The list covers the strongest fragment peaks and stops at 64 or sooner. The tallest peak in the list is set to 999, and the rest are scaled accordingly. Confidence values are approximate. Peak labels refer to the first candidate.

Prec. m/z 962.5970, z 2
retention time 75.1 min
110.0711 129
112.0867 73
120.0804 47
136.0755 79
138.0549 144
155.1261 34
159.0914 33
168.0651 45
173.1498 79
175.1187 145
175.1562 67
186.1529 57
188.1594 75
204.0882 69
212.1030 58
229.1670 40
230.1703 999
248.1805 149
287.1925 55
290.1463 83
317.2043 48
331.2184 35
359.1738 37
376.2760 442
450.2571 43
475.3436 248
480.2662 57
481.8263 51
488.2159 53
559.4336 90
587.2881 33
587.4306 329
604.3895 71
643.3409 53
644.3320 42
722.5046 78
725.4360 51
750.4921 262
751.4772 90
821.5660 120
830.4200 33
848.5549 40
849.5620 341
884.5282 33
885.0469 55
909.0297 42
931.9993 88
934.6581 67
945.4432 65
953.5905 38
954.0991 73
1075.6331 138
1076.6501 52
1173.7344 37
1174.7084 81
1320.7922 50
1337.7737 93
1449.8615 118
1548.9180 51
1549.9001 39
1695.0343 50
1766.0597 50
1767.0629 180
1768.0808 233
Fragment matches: 376.2760 -> y_1 +K[TMT6plex], 475.3436 -> y_2 +V, 604.3895 -> y_3 +E, 1075.6331 -> y_7, 1174.7084 -> y_8 +V, 1337.7737 -> y_9 +Y, 587.4306 -> b_1 +[TMT6plex]-K[TMT6plex], 750.4921 -> b_2 +Y, 849.5620 -> b_3 +V, 1173.7344 -> b_6 +LPN, 1320.7922 -> b_7 +F, 1449.8615 -> b_8 +E, 725.4360 -> b_8^2, 1548.9180 -> b_9 +V, 559.4336 -> a_1, 722.5046 -> a_2, 821.5660 -> a_3, 953.5905 -> precursor-H2O^2, 954.0991 -> precursor-NH3^2, 212.1030 -> int PN, 359.1738 -> int PNF, 488.2159 -> int PNFE, 120.0804 -> Imm-F, 136.0755 -> Imm-Y, 230.1703 -> whole tag
Best candidate: [TMT6plex]-K[TMT6plex]YVLPNFEVK[TMT6plex]
Confidence in the match: near certain, 99%
Chemical formula: C84[13C]12H153N16[15N]3O21
Precursor mass error: -0.4 ppm
Share of listed intensity explained: 59%
Cleavages seen: 7 of 9
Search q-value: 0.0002

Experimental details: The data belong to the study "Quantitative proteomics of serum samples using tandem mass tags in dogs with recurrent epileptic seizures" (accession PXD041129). The origin of the sample is Canis lupus. Sample conditions: material: serum. The proteins were cleaved with trypsin. Instrument: Q Exactive.